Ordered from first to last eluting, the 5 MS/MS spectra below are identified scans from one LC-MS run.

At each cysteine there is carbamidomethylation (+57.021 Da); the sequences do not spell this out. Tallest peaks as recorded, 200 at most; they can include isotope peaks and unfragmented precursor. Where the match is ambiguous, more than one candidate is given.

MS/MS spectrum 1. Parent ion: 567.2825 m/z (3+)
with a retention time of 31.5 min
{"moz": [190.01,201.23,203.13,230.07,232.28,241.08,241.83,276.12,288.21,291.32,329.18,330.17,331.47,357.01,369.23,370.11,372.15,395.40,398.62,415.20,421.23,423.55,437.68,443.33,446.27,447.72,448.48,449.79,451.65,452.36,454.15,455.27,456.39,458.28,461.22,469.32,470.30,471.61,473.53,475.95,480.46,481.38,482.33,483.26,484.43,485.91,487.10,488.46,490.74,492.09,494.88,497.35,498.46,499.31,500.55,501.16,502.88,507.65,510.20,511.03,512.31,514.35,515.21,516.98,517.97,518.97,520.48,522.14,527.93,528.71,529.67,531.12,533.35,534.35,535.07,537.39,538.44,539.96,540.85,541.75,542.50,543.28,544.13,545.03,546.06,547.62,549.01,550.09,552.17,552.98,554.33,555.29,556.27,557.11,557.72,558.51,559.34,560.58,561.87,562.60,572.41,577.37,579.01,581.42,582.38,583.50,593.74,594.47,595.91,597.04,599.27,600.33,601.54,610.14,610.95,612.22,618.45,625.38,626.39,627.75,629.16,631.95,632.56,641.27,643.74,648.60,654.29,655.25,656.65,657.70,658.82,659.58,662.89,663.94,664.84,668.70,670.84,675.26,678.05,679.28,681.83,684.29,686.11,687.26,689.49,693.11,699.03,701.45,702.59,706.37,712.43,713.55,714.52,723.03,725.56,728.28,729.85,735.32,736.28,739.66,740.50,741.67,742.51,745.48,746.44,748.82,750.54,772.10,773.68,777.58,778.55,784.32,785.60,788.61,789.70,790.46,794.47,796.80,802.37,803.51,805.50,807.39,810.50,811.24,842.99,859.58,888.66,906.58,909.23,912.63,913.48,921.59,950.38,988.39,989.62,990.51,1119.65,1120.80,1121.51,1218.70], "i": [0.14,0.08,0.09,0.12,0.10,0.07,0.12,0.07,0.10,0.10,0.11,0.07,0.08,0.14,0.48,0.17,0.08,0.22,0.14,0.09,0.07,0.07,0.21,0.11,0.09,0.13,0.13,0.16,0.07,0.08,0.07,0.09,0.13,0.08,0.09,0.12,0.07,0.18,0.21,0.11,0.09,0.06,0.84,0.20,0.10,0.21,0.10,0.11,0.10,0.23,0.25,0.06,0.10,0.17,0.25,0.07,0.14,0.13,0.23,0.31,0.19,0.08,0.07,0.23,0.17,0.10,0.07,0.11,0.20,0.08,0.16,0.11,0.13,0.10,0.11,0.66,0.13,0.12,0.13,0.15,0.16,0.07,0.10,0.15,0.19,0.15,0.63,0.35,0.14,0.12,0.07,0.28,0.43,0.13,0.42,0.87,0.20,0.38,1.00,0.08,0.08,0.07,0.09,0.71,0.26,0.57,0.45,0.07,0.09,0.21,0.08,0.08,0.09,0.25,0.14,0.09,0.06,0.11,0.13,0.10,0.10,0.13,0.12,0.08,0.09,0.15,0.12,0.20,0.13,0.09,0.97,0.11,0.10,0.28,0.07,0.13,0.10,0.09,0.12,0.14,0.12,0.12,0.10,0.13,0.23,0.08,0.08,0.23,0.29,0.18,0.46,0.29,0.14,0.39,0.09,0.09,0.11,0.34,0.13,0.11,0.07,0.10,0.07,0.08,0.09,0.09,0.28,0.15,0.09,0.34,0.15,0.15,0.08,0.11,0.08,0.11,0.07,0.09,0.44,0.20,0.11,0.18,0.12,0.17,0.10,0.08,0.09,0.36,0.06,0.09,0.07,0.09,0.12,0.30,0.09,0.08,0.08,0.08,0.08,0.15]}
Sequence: RNTAEETWMVIHGR (prob. 0.99)
Taxon: Rattus norvegicus
Peak labels: y4 (482.33) | y5 (581.42) | y3 (369.23) | y6 (712.43) | b7 (802.37) | b9^2 (560.58) | b12^2 (735.32) | b8 (988.39) | b5-NH3 (555.29) | y5 isotope (582.38) | b8^2 (494.88) | y4 isotope (483.26) | b7 isotope (803.51) | y3 isotope (370.11) | y7^2 (449.79) | b6-NH3 (684.29) | b4 (443.33) | b3 (372.15) | b5 (572.41) | b5-H2O (554.33)

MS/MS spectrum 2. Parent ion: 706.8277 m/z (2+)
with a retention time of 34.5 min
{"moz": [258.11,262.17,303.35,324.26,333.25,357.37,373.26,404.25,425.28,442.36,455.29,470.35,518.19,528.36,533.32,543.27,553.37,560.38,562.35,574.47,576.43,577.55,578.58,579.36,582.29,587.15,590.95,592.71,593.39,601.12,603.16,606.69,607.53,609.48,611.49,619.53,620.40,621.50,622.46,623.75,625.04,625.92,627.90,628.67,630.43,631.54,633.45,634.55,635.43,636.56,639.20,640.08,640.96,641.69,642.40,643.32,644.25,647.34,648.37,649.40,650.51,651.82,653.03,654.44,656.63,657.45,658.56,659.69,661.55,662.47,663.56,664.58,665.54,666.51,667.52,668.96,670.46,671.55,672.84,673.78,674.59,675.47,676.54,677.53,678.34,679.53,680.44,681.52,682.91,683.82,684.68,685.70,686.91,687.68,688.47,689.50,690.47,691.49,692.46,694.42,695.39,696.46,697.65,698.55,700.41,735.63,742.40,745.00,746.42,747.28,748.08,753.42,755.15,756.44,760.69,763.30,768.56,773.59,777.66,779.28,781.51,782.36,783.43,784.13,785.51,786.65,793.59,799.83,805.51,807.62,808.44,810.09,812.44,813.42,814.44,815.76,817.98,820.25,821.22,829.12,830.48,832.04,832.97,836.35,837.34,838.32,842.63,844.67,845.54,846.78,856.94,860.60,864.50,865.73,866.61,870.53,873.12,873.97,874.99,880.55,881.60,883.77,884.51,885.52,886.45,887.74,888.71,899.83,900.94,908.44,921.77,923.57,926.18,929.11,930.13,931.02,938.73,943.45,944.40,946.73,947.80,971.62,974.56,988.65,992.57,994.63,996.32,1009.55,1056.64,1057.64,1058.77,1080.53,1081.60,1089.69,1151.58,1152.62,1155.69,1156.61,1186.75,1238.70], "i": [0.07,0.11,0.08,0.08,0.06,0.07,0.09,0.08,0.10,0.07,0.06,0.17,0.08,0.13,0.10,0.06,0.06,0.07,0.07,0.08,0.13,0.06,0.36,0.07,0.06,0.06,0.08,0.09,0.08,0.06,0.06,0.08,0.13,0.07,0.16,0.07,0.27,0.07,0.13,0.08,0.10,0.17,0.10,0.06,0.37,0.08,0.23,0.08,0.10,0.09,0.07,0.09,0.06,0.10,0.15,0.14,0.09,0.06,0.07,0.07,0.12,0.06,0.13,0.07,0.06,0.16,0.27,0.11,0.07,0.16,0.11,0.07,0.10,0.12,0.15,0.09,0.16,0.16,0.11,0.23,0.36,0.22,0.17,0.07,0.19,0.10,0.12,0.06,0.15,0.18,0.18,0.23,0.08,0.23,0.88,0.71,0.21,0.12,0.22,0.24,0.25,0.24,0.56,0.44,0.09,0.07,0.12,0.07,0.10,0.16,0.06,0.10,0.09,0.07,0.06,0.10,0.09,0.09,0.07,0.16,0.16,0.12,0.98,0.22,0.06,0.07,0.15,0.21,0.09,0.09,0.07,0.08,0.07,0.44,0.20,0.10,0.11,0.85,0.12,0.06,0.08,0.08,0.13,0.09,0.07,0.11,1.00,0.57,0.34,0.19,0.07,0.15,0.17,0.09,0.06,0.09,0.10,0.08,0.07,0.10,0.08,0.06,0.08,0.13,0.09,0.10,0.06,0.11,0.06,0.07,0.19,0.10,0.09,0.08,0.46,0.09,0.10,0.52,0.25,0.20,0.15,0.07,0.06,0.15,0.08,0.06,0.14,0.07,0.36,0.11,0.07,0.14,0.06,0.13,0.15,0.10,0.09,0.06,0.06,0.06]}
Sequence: GAEVLCYSEAASR (prob. 0.99)
Taxon: Rattus norvegicus
Peak labels: y7 (783.43) | precursor-H2O^2 (697.65) | y8 (943.45) | b6 (630.43) | y9 (1056.64) | y10^2 (578.58) | y6 (620.40) | y8 isotope (944.40) | b5 (470.35) | b11 (1151.58) | b10 (1080.53) | y2 (262.17) | y9 isotope (1057.64) | b8 (880.55) | b11 isotope (1152.62) | y5 (533.32) | y10 (1155.69) | y4 (404.25) | b6 isotope (631.54) | a5 (442.36) | b4 (357.37) | b3 (258.11) | b9 (1009.55) | y6 isotope (621.50) | b10 isotope (1081.60) | y10 isotope (1156.61) | y3 (333.25) | b12 (1238.70)

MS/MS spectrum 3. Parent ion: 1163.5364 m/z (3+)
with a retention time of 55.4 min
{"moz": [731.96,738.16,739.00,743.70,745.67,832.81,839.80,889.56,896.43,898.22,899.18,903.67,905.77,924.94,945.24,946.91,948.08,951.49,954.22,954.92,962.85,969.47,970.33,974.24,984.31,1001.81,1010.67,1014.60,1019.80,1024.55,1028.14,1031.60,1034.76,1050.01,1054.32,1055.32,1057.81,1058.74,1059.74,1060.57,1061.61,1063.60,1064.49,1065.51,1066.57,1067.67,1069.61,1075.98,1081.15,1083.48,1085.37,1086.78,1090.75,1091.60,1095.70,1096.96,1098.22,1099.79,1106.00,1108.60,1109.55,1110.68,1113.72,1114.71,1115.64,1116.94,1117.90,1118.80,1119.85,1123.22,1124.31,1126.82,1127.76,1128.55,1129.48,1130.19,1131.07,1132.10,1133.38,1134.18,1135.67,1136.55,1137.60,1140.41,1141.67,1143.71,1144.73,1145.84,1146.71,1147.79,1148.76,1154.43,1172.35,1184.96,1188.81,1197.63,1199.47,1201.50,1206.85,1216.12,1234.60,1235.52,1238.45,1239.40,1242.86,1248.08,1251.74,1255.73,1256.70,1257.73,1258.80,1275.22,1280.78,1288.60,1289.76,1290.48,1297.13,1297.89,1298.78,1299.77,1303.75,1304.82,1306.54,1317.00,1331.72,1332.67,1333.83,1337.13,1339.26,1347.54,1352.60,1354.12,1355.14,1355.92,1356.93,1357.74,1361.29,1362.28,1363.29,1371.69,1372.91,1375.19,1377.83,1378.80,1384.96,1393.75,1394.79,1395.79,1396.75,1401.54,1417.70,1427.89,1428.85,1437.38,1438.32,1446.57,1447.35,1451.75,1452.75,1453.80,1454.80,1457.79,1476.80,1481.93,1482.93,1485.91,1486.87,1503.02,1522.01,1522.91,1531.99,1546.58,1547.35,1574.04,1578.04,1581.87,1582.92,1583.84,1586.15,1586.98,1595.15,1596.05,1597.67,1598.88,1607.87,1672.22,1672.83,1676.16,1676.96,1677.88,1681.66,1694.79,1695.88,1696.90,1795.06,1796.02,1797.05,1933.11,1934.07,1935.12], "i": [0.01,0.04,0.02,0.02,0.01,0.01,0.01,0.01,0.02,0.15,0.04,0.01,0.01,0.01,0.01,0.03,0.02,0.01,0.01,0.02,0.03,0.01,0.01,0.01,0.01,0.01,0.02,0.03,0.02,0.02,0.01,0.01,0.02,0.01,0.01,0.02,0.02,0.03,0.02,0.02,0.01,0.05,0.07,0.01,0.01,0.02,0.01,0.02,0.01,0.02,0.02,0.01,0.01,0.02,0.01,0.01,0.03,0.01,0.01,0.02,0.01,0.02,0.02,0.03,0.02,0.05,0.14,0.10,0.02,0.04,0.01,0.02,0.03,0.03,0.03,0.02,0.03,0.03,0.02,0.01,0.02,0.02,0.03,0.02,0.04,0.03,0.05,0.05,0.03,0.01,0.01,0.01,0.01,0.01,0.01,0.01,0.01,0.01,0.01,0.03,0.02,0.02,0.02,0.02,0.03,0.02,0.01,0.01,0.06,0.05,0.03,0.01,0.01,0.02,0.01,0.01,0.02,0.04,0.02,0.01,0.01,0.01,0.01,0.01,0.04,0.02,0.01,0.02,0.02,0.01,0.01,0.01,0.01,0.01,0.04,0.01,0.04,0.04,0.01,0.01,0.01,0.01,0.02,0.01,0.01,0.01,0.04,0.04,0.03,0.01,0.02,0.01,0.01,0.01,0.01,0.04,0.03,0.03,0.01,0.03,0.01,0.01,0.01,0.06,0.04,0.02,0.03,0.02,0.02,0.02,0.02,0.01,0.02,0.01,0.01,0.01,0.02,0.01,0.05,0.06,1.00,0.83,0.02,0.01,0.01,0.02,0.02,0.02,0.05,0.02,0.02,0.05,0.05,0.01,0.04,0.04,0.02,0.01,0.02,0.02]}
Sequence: HYPEAGIQYSSSTTGDGRPLDIEFSGSCSLEK (prob. 0.99)
Peak labels: y30^2 (1595.15) | y16^2 (898.22) | y31^3 (1117.90) | y11 (1256.70) | y28^2 (1481.93) | b16 (1694.79) | b16 isotope (1695.88) | y11 isotope (1257.73) | y16 (1795.06) | y16 isotope (1796.02) | y25^2 (1361.29) | y10 (1143.71) | y9 (1014.60) | b14 (1522.91)

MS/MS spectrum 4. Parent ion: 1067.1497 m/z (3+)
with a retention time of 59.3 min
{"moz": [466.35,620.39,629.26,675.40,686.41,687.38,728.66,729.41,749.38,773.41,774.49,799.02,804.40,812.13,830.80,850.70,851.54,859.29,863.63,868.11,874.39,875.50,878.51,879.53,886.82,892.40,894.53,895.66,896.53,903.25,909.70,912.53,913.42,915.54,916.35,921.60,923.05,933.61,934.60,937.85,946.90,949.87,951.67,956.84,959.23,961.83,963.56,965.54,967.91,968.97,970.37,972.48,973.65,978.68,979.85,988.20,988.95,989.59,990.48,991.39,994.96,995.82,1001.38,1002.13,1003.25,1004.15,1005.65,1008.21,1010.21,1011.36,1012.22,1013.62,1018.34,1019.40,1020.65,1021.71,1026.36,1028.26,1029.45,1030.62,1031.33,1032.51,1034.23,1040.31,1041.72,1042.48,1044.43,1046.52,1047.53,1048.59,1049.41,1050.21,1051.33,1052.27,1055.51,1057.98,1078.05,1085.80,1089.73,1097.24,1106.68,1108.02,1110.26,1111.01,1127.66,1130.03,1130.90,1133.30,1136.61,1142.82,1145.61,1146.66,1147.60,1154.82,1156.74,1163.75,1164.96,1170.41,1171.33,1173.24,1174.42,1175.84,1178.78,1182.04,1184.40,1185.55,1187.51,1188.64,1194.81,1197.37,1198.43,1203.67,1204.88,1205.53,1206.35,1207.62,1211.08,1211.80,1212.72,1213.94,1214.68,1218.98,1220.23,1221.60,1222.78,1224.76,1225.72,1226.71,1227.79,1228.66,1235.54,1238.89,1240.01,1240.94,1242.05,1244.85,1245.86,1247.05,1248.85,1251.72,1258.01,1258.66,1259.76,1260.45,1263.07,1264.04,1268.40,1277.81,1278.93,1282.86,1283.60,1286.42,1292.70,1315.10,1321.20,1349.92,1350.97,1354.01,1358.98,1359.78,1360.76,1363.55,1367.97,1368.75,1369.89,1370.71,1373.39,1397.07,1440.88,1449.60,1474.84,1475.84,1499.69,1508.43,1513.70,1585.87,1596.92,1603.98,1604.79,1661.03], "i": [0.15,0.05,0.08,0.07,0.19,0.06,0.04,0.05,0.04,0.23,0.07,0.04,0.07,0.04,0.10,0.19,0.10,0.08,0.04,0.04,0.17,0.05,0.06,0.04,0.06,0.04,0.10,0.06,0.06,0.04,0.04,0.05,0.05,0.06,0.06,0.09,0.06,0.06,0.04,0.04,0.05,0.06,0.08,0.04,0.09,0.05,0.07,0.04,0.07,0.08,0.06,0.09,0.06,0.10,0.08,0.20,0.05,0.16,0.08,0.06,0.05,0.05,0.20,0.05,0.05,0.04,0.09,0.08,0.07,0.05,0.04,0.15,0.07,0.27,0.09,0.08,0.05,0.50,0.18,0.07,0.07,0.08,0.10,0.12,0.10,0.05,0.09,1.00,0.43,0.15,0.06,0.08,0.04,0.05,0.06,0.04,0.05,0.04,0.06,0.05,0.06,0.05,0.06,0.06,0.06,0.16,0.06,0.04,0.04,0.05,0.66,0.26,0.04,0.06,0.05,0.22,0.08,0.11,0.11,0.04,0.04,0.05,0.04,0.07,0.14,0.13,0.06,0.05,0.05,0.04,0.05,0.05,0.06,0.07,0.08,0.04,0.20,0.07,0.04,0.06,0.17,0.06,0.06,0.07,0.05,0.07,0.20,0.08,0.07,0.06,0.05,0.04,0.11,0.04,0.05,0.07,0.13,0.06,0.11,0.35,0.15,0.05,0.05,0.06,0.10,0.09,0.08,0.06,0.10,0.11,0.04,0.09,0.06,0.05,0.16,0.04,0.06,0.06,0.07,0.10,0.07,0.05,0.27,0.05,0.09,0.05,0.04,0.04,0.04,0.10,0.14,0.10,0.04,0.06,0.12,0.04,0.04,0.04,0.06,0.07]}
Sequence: AIKQAYEEEYGSNLEDDVVGDTSGYYQR (prob. 0.99)
Taxon: Rattus norvegicus
Peak labels: y9 (1046.52) | y10 (1145.61) | b18^2 (1028.26) | y9 isotope (1047.53) | b25^2 (1367.97) | y10 isotope (1146.66) | y6 (773.41) | b21^2 (1163.75) | y18^2 (988.20) | b10 (1225.72) | y5 (686.41) | y7 (874.39) | y8 (989.59) | y3 (466.35) | y13 (1474.84) | b23-H2O^2 (1248.85) | b17^2 (978.68) | y22^2 (1263.07) | y12 (1359.78) | y13 isotope (1475.84) | b24^2 (1286.42) | y8-NH3 (972.48) | b10 isotope (1226.71) | y15^2 (859.29) | y4 (629.26) | y8 isotope (990.48) | y6 isotope (774.49) | y12 isotope (1360.76) | b6 (675.40) | b7 (804.40) | y5 isotope (687.38) | b8 (933.61) | y8-NH3 isotope (973.65) | y7 isotope (875.50) | b14 (1596.92) | b8 isotope (934.60)

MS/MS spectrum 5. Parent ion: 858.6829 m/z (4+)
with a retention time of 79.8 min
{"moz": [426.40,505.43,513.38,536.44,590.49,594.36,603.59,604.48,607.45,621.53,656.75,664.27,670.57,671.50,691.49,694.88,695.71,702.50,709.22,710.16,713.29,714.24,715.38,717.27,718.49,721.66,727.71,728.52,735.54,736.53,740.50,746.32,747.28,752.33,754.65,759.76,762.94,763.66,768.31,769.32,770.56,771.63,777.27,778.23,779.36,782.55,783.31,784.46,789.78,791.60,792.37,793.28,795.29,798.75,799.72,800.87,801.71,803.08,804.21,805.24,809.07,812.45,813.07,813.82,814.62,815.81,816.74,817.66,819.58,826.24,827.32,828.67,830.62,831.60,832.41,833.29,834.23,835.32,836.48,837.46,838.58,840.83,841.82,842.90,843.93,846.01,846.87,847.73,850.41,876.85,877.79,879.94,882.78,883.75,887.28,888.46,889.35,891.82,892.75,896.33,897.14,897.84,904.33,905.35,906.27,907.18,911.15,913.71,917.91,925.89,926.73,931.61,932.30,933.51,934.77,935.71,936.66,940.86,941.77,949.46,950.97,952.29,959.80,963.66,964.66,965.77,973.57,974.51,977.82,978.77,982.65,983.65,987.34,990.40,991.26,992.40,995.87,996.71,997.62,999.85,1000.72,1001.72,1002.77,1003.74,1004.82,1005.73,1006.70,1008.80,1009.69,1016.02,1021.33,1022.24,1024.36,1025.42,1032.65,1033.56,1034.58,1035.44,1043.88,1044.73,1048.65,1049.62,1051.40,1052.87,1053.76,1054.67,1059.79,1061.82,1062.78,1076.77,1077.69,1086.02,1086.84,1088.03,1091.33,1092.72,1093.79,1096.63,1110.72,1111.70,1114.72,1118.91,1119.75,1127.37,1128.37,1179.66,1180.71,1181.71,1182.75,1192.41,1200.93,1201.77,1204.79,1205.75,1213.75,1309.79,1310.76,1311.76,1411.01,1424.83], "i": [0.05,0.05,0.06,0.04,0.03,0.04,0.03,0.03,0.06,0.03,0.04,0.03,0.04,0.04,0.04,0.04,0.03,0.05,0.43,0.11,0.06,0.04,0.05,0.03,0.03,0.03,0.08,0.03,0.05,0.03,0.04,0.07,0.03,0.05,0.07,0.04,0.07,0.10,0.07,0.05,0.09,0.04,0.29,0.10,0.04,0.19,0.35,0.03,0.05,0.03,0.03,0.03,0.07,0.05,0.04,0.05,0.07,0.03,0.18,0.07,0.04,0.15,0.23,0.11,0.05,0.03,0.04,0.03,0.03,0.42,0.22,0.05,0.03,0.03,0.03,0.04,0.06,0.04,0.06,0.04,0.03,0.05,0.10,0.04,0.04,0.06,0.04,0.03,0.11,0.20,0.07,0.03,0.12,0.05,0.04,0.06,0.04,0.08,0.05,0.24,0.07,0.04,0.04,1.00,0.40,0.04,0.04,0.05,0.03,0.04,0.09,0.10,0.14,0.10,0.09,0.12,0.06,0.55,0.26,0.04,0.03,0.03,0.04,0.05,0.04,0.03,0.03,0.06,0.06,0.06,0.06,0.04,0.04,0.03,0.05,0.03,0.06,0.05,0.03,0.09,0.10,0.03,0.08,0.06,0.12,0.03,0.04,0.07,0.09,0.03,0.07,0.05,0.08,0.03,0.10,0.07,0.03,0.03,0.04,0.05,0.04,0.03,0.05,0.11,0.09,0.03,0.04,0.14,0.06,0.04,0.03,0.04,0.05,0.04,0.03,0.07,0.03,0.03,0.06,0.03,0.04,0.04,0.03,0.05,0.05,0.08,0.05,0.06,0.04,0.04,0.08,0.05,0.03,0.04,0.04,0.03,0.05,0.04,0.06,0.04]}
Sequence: KEEVGGAVYVFMNQAGTSFPDQPSLLLHGPSR (prob. 0.90)
Taxon: Rattus norvegicus
Peak labels: y17^2 (905.35) | y18^2 (940.86) | y13^2 (709.22) | y15^2 (826.24) | b14^2 (777.27) | y16^2 (876.85) | y14^2 (782.55) | b15^2 (812.45) | y20^2 (1061.82) | y19^2 (1004.82) | b10 (1032.65) | y18-H2O^2 (931.61) | b8 (770.56) | b18^2 (934.77) | b11 (1179.66) | b17^2 (891.82) | b10 isotope (1033.56) | b11 isotope (1180.71) | b8 isotope (771.63)

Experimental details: Taxonomy: Rattus norvegicus. Sample conditions: material: neonatal rat cardiomyocytes, membrane protein fraction. Cleaved with trypsin. These spectra were measured on Orbitrap Fusion Lumos. Fragment tolerance: 0.5 m/z.